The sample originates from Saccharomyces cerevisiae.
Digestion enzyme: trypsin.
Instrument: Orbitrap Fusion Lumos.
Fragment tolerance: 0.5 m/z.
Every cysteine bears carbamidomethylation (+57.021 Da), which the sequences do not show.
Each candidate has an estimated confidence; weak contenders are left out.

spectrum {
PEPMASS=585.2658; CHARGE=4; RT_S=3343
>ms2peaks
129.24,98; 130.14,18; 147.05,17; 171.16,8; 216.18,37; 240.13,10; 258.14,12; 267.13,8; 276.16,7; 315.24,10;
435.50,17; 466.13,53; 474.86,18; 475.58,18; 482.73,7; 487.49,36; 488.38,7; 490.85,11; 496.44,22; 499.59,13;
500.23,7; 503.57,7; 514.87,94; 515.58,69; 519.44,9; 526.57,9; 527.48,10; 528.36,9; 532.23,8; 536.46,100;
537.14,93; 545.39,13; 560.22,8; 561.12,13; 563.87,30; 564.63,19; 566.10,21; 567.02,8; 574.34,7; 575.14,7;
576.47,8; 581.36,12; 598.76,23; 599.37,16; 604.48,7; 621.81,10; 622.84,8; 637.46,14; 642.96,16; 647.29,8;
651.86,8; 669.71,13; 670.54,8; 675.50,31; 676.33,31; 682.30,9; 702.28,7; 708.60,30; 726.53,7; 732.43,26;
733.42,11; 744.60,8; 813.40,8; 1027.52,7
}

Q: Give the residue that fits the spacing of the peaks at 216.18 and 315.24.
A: Difference 99.06, in line with valine (V) (residue mass 99.07).

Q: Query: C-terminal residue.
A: Lysine [K].

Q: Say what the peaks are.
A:
147.05 y1
276.16 y2
574.34 y5
675.50 y6
732.43 y7
435.50 y8 2+
598.76 y15 3+
708.60 y18 3+
216.18 b2
315.24 b3
545.39 b5
536.46 b13 3+
129.24 y1-H2O
258.14 y2-H2O
726.53 b12-H2O 2+
621.81 y11 2+ or b11-H3PO4 2+
733.42 y7 iso1

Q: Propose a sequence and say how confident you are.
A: SKVDDLRS(+79.97)DEDEHGTVAQEK (confidence 98%)